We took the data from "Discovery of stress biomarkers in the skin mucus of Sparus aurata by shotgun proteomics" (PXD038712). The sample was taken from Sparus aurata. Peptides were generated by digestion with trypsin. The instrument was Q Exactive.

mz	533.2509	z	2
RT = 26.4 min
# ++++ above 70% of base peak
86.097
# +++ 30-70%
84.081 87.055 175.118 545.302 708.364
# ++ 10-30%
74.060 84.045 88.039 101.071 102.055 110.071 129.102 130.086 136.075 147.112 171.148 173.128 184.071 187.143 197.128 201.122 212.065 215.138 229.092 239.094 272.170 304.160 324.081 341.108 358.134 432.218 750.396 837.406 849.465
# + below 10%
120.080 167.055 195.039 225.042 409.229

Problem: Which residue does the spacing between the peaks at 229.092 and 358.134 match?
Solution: Taking the difference yields 129.042, in agreement with glutamate (E), residue mass 129.043.

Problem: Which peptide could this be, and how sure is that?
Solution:
#1 NNEYLQER | very strong, 99%

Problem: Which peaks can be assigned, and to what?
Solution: 175.118 is y1, 304.160 is y2, 432.218 is y3, 545.302 is y4, 708.364 is y5, 837.406 is y6, 229.092 is b2, 358.134 is b3, 212.065 is b2-NH3, 341.108 is b3-NH3, 87.055 is a1, 84.045 is imm. E-H2O, 86.097 is imm. L/I, 101.071 is imm. Q, 102.055 is imm. E, 136.075 is imm. Y